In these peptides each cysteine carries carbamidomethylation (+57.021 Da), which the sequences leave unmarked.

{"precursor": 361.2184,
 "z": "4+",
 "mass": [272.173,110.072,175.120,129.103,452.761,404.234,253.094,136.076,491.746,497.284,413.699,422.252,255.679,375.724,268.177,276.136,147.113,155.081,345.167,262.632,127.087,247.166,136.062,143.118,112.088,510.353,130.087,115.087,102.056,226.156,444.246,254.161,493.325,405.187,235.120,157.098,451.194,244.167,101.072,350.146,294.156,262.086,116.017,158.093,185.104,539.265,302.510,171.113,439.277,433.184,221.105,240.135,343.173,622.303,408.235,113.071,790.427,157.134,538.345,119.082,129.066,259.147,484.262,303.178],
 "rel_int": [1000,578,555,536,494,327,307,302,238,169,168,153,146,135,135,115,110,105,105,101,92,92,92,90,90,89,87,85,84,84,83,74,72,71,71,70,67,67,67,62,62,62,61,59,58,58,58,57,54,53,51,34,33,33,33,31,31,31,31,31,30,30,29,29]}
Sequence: KRPGVPGPRPPQR - very strong, 99%
Theoretical neutral mass: 1440.8426 Da
Precursor mass error: +1.3 ppm
Explained intensity: 30%
Cleavages seen: 7 of 12
Organism: Neurospora crassa
Neutral mass: 1440.844 Da
Peak assignments: 101.072 -> immonium Q, 112.088 -> immonium R-NH3, 158.093 -> y1-NH3, 175.120 -> y1, 268.177 -> b2-NH3, 303.178 -> y2, 375.724 -> y6++, 404.234 -> y7++, 408.235 -> internal PGPR, 422.252 -> b4-NH3, 439.277 -> b4, 444.246 -> y8-NH3++, 452.761 -> y8++, 497.284 -> y4, 510.353 -> a5, 538.345 -> b5, 790.427 -> y7-NH3

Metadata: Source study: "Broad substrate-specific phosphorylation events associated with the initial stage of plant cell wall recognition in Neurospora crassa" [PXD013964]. The sample originates from Neurospora crassa. The sample: strain: FGSC 2489; genotype: wild type; medium: Vogel's salts, pre-grown on 2% sucrose; treatment: cellobiose; dose: 0.5%; time: 2 minute. The enzyme used for digestion was trypsin. Instrument = Q Exactive.